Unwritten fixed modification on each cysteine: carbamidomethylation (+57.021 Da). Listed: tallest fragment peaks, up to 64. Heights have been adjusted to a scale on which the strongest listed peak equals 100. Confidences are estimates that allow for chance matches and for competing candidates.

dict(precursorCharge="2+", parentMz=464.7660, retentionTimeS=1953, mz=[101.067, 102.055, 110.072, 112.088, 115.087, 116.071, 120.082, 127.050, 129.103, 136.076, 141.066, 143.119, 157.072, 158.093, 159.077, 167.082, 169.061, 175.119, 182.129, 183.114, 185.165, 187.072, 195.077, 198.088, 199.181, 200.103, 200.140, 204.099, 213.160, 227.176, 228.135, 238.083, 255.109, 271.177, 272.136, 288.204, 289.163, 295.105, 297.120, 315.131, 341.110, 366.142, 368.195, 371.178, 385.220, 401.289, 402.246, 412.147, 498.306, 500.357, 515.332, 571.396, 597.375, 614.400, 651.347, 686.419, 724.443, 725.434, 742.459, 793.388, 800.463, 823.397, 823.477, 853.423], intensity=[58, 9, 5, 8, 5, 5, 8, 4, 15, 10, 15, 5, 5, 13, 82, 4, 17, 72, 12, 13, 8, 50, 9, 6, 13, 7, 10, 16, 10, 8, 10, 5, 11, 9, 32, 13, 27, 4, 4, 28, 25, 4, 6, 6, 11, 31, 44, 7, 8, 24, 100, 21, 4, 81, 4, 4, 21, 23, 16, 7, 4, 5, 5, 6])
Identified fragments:
m/z 175.119: y1
m/z 289.163: y2
m/z 402.246: y3
m/z 515.332: y4
m/z 614.400: y5
m/z 742.459: y6
m/z 187.072: b2
m/z 315.131: b3
m/z 158.093: y1-NH3
m/z 272.136: y2-NH3
m/z 385.220: y3-NH3
m/z 498.306: y4-NH3
m/z 597.375: y5-NH3
m/z 725.434: y6-NH3
m/z 169.061: b2-H2O
m/z 297.120: b3-H2O
m/z 159.077: a2
m/z 185.165: internal VL-CO
m/z 199.181: internal LI-CO
m/z 200.103: internal AQ
m/z 200.140: internal QV-CO
m/z 213.160: internal VL
m/z 227.176: internal LI
m/z 228.135: internal QV
m/z 112.088: Imm-R-NH3
Possible sequences: {"DAQVLINR": "99%"}
PTMs: none
Elemental formula: C39H69N13O13
Monoisotopic mass: 927.5138 Da
Precursor error: +3.9 ppm
Cleavages seen: 6 of 7
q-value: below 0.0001
Source protein: Ribonuclease Y (rny, A0AA87NRX5)
Protein positions: 163-170
Measured neutral mass: 927.517 Da
Order taken from the database: D1-A2
Probably mixed in: EGGDAVILR (2+), giving y2 288.204, y3 401.289, y4 500.357, y5 571.396, y6 686.419, y8 800.463

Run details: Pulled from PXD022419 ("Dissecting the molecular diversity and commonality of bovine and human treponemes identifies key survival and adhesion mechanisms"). Conditions of this sample: material: cell pellet. Proteins were cut into peptides with trypsin. The instrument in this experiment was Q Exactive.